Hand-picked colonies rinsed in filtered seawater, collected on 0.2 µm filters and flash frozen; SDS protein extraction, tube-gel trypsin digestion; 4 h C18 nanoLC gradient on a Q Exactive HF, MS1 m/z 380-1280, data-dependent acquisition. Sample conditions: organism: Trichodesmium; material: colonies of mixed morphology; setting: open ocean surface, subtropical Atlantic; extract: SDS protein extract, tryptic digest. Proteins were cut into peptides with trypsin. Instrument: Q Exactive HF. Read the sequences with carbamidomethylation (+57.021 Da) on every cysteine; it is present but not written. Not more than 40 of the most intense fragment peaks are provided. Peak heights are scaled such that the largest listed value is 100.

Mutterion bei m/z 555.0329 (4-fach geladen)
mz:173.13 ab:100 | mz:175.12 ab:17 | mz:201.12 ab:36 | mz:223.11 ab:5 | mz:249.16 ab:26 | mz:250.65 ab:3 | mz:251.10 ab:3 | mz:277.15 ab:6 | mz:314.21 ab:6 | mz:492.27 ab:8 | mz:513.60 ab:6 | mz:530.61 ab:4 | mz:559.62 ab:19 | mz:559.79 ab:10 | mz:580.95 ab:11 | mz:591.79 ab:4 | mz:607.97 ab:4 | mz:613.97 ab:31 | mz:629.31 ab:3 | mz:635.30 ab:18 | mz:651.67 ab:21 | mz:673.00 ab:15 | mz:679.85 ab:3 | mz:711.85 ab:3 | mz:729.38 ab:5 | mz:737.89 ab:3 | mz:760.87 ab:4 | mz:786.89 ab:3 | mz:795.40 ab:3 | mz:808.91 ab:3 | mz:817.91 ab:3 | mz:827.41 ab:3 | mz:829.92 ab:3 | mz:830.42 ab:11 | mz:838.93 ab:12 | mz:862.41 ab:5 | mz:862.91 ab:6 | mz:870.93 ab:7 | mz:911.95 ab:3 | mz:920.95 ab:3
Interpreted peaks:
175.12	y1 +R
513.60	y13+++
827.41	y14++ +D
870.93	y15++ +S
580.95	y15+++
635.30	y16+++ +Y
673.00	y17+++ +L
201.12	b2 +SL
314.21	b3 +L
795.40	y14-CH4SO++
838.93	y15-CH4SO++
862.41	y15-NH3++
173.13	a2
223.11	internal YS-CO
249.16	internal LY-CO
251.10	internal YS
277.15	internal LY
862.91	y15-NH3++ isotope
Leading candidate: SLLYSDITRPGGNM[+15.9949]YTTRR (0.35); SLLYSDVTRPGGNM[+15.9949]YTTR[+14.0157]R (0.20)